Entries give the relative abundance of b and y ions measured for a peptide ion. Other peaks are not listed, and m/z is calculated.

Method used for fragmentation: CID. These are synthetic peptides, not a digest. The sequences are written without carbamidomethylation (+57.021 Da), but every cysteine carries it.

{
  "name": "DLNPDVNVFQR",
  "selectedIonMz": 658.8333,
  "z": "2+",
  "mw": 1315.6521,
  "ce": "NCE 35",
  "MZ": [229.118, 303.178, 332.182, 343.161, 439.230, 440.214, 450.246, 487.756, 544.778, 549.314, 555.241, 601.320, 663.357, 762.426, 768.352, 867.421, 877.453, 974.505, 1014.489, 1088.548, 1142.548],
  "ab": [6, 3, 1, 15, 1, 2, 16, 25, 83, 4, 1, 2, 2, 4, 2, 8, 2, 100, 2, 6, 2],
  "ion": ["b2", "y2", "y5^2+", "b3", "y7^2+", "b4", "y3", "y8^2+", "y9^2+", "y4", "b5", "y10^2+", "y5", "y6", "b7", "b8", "y7", "y8", "b9", "y9", "b10"]
}

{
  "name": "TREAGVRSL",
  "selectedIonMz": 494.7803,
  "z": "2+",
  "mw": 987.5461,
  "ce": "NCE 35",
  "MZ": [219.134, 237.655, 258.132, 258.156, 266.166, 307.666, 366.206, 375.235, 385.717, 387.199, 429.233, 444.257, 458.236, 474.303, 515.257, 531.325, 602.362, 614.326, 731.405, 770.427, 857.459],
  "ab": [67, 1, 9, 9, 1, 1, 2, 8, 77, 15, 100, 14, 8, 10, 3, 15, 20, 24, 39, 60, 19],
  "ion": ["y2", "y4^2+", "b5^2+", "b2", "y5^2+", "b6^2+", "y7^2+", "y3", "b7^2+", "b3", "b8^2+", "y8^2+", "b4", "y4", "b5", "y5", "y6", "b6", "y7", "b7", "b8"]
}

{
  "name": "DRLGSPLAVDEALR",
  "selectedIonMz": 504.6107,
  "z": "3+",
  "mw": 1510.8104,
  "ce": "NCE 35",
  "MZ": [175.119, 180.124, 265.140, 272.135, 288.203, 302.158, 313.666, 351.693, 359.240, 370.208, 385.219, 387.211, 405.727, 442.241, 455.261, 488.283, 492.280, 512.775, 529.273, 535.796, 564.306, 577.296, 603.310, 612.815, 620.848, 626.326, 669.357, 698.899, 702.378, 739.410, 773.415, 810.447, 886.499, 909.515, 983.552, 1024.542, 1127.605, 1224.622],
  "ab": [6, 1, 1, 1, 15, 3, 14, 38, 15, 27, 1, 27, 100, 1, 81, 24, 10, 10, 6, 1, 1, 23, 93, 28, 1, 2, 25, 1, 44, 22, 22, 35, 1, 3, 1, 1, 1, 1],
  "ion": ["y1", "y3^2+", "b5^2+", "b2", "y2", "y5^2+", "b6^2+", "y6^2+", "y3", "b7^2+", "b3", "y7^2+", "b8^2+", "b4", "b9^2+", "y4", "y9^2+", "b10^2+", "b5", "y10^2+", "y11^2+", "b11^2+", "y5", "b12^2+", "y12^2+", "b6", "b13^2+", "y13^2+", "y6", "b7", "y7", "b8", "y8", "b9", "y9", "b10", "y11", "b12"]
}

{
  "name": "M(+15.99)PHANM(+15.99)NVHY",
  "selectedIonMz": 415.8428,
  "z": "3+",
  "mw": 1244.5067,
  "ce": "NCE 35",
  "MZ": [182.081, 227.099, 245.095, 266.629, 284.121, 319.140, 340.147, 357.639, 382.154, 397.169, 418.208, 432.687, 453.191, 464.194, 501.217, 532.251, 532.724, 549.743, 567.234, 679.287, 714.270, 793.330, 828.313, 864.367, 927.381],
  "ab": [41, 3, 7, 5, 9, 32, 16, 59, 12, 100, 1, 17, 3, 6, 19, 99, 90, 57, 26, 9, 2, 1, 1, 1, 1],
  "ion": ["y1", "b4^2+", "b2", "y4^2+", "b5^2+", "y2", "y5^2+", "b6^2+", "b3", "y6^2+", "y3", "y7^2+", "b4", "b8^2+", "y8^2+", "y4", "b9^2+", "y9^2+", "b5", "y5", "b6", "y6", "b7", "y7", "b8"]
}

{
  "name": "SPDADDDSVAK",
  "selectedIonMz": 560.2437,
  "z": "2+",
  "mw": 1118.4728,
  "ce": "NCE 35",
  "MZ": [185.092, 218.150, 260.142, 300.119, 317.218, 371.156, 375.169, 404.250, 410.688, 468.201, 486.183, 516.728, 519.277, 601.210, 634.304, 716.237, 749.331, 803.269, 820.368, 902.337, 935.395, 973.375, 1032.448],
  "ab": [10, 9, 1, 29, 2, 19, 1, 17, 2, 11, 17, 100, 18, 9, 26, 9, 74, 4, 39, 7, 70, 7, 1],
  "ion": ["b2", "y2", "y5^2+", "b3", "y3", "b4", "y7^2+", "y4", "y8^2+", "y9^2+", "b5", "y10^2+", "y5", "b6", "y6", "b7", "y7", "b8", "y8", "b9", "y9", "b10", "y10"]
}

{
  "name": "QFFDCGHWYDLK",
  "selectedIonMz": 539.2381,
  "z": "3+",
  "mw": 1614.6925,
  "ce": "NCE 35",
  "MZ": [188.116, 260.197, 269.647, 276.134, 362.687, 375.224, 423.203, 431.216, 446.674, 459.727, 538.230, 538.287, 539.714, 539.742, 597.256, 621.245, 670.790, 678.759, 698.260, 724.366, 735.301, 744.324, 755.282, 861.425, 892.341, 918.447, 1340.573],
  "ab": [1, 67, 1, 2, 1, 1, 2, 3, 1, 10, 1, 1, 3, 3, 59, 1, 100, 39, 1, 4, 1, 2, 1, 1, 1, 1, 1],
  "ion": ["y3^2+", "y2", "y4^2+", "b2", "y5^2+", "y3", "b3", "y6^2+", "b7^2+", "y7^2+", "b4", "y4", "b8^2+", "y8^2+", "y9^2+", "b9^2+", "y10^2+", "b10^2+", "b5", "y5", "b11^2+", "y11^2+", "b6", "y6", "b7", "y7", "y10"]
}

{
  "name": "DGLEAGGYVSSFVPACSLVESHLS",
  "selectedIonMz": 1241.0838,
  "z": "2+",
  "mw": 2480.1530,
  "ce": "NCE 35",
  "MZ": [356.193, 415.182, 443.225, 486.219, 543.241, 572.267, 600.262, 671.336, 723.358, 763.326, 784.420, 810.390, 862.394, 871.452, 941.456, 949.426, 969.967, 998.478, 1031.483, 1036.458, 1098.518, 1102.520, 1132.020, 1155.060, 1183.527, 1183.570, 1188.562, 1199.573, 1282.595, 1298.641, 1379.648, 1445.709, 1450.685, 1532.741, 1610.716, 1619.773, 1697.748, 1718.842, 1810.832, 1881.905, 1909.900, 1938.927, 1995.948],
  "ab": [1, 1, 1, 1, 1, 2, 1, 2, 1, 3, 1, 1, 6, 2, 1, 3, 1, 1, 4, 3, 2, 2, 1, 1, 7, 7, 4, 100, 22, 16, 1, 6, 1, 8, 1, 16, 1, 7, 1, 1, 2, 1, 1],
  "ion": ["y3", "b4", "y4", "b5", "b6", "y5", "b7", "y6", "y13^2+", "b8", "y7", "y15^2+", "b9", "y8", "y17^2+", "b10", "y18^2+", "y19^2+", "y9", "b11", "y21^2+", "y10", "b22^2+", "y22^2+", "b12", "y23^2+", "b23^2+", "y11", "b13", "y12", "b14", "y13", "b15", "y14", "b16", "y15", "b17", "y16", "b18", "y17", "b19", "y18", "y19"]
}

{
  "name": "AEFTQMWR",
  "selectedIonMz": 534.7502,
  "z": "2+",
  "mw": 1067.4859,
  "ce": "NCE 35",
  "MZ": [175.119, 201.087, 310.652, 348.155, 361.176, 361.198, 434.710, 449.203, 492.239, 499.232, 577.262, 620.297, 708.302, 721.345, 868.413, 894.381, 997.456],
  "ab": [10, 31, 1, 14, 37, 37, 68, 14, 37, 4, 14, 26, 23, 42, 100, 18, 1],
  "ion": ["y1", "b2", "y4^2+", "b3", "y5^2+", "y2", "y6^2+", "b4", "y3", "y7^2+", "b5", "y4", "b6", "y5", "y6", "b7", "y7"]
}

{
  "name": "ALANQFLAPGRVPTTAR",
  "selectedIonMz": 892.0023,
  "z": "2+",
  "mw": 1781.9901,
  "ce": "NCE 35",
  "MZ": [256.166, 347.204, 370.208, 429.251, 448.251, 477.778, 498.267, 513.296, 545.304, 569.838, 570.320, 643.372, 644.373, 645.336, 668.380, 707.402, 758.420, 764.423, 769.428, 799.942, 800.474, 804.946, 829.457, 856.484, 857.495, 926.509, 954.548, 983.531, 1025.585, 1138.669, 1139.632, 1238.700, 1285.738, 1335.753, 1413.796, 1436.801, 1527.839, 1537.849, 1598.876, 1608.886],
  "ab": [3, 8, 8, 2, 6, 19, 21, 18, 100, 21, 1, 28, 76, 38, 6, 27, 15, 57, 10, 39, 21, 11, 20, 15, 9, 1, 50, 20, 21, 14, 68, 74, 8, 3, 4, 10, 1, 10, 1, 91],
  "ion": ["b3", "y3", "b4", "y8^2+", "y4", "y9^2+", "b5", "y10^2+", "y5", "y11^2+", "b11^2+", "y12^2+", "y6", "b6", "b13^2+", "y13^2+", "b7", "y14^2+", "b15^2+", "y15^2+", "y7", "b16^2+", "b8", "y16^2+", "y8", "b9", "y9", "b10", "y10", "y11", "b11", "b12", "y12", "b13", "y13", "b14", "y14", "b15", "y15", "b16"]
}

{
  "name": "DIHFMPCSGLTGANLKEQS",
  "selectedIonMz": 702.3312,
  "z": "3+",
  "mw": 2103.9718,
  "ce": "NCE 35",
  "MZ": [229.118, 234.108, 246.127, 257.126, 363.151, 366.177, 371.173, 395.209, 423.719, 451.188, 474.243, 491.246, 494.704, 513.246, 523.215, 559.296, 579.757, 602.812, 604.330, 630.281, 644.286, 658.792, 682.827, 694.310, 718.373, 731.354, 741.339, 751.332, 789.410, 796.874, 807.874, 846.432, 870.408, 871.921, 901.370, 936.443, 938.938, 947.479, 988.402, 995.480, 1000.472, 1045.423, 1060.563, 1117.585, 1158.507, 1204.617, 1259.555, 1316.576, 1364.647, 1387.613, 1461.700, 1501.656, 1614.740, 1742.835],
  "ab": [2, 3, 1, 1, 5, 5, 2, 2, 4, 2, 16, 21, 4, 7, 8, 3, 26, 6, 14, 100, 29, 36, 12, 32, 15, 10, 10, 22, 14, 6, 87, 27, 4, 87, 15, 67, 6, 15, 3, 2, 44, 10, 3, 1, 11, 1, 3, 1, 1, 1, 1, 1, 1, 1],
  "ion": ["b2", "y2", "y4^2+", "b4^2+", "y3", "b3", "b6^2+", "y7^2+", "y8^2+", "b7^2+", "y9^2+", "y4", "b8^2+", "b4", "b9^2+", "y11^2+", "b10^2+", "y12^2+", "y5", "b11^2+", "b5", "b12^2+", "y13^2+", "b13^2+", "y6", "y14^2+", "b6", "b14^2+", "y7", "y15^2+", "b15^2+", "y8", "y16^2+", "b16^2+", "b7", "b17^2+", "y17^2+", "y9", "b8", "y18^2+", "b18^2+", "b9", "y10", "y11", "b10", "y12", "b11", "b12", "y13", "b13", "y14", "b14", "b15", "b16"]
}

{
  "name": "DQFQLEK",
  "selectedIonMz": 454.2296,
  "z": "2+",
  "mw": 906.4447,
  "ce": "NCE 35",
  "MZ": [147.113, 244.093, 259.153, 276.155, 332.687, 389.239, 391.161, 396.716, 517.298, 519.220, 632.304, 664.366, 761.346],
  "ab": [5, 34, 1, 8, 1, 12, 6, 3, 15, 4, 6, 100, 12],
  "ion": ["y1", "b2", "y4^2+", "y2", "y5^2+", "y3", "b3", "y6^2+", "y4", "b4", "b5", "y5", "b6"]
}